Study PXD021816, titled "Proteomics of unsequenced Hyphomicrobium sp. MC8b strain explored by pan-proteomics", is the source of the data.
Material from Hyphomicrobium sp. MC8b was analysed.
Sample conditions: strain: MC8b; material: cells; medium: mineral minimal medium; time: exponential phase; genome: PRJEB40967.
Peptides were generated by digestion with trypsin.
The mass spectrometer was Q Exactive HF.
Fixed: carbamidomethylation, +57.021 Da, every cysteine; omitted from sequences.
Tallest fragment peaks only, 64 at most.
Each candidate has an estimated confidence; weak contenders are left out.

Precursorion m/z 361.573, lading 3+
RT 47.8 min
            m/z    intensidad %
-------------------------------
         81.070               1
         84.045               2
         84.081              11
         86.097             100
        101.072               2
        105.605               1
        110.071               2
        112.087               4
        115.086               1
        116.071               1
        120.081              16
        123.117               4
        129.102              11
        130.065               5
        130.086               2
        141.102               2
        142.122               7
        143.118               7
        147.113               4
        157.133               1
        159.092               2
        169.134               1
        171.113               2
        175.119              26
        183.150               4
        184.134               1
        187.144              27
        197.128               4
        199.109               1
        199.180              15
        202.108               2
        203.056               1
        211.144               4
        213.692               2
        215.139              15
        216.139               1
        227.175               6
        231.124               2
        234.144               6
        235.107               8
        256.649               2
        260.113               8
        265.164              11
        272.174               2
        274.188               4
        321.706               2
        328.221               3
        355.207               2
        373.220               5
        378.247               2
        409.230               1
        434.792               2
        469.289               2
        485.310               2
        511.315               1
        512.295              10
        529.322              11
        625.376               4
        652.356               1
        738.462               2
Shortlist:
1. ITLLLPTRR [0.99]
Molecular formula: C49H91N15O12 | Theoretical neutral mass: 1081.6972 Da | Share of listed intensity explained: 67% | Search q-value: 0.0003 | Observed mass: 1081.697 Da | Order taken from the database: P6-R8
Annotated peaks: 175.119 = y1 +R; 529.322 = y4 +PTR; 265.164 = y4++; 321.706 = y5++ +L; 378.247 = y6++ +L; 434.792 = y7++ +L; 485.310 = y8++ +T; 215.139 = b2 +IT; 328.221 = b3 +L; 511.315 = y4-H2O; 512.295 = y4-NH3; 256.649 = y4-NH3++; 625.376 = y5-NH3; 738.462 = y6-NH3; 197.128 = b2-H2O; 187.144 = a2; 171.113 = int PT-CO; 183.150 = int LP-CO; 199.109 = int PT; 199.180 = int LL-CO; 211.144 = int LP; 227.175 = int LL; 355.207 = int PTR; 86.097 = imm(L/I); 112.087 = imm(R-NH3)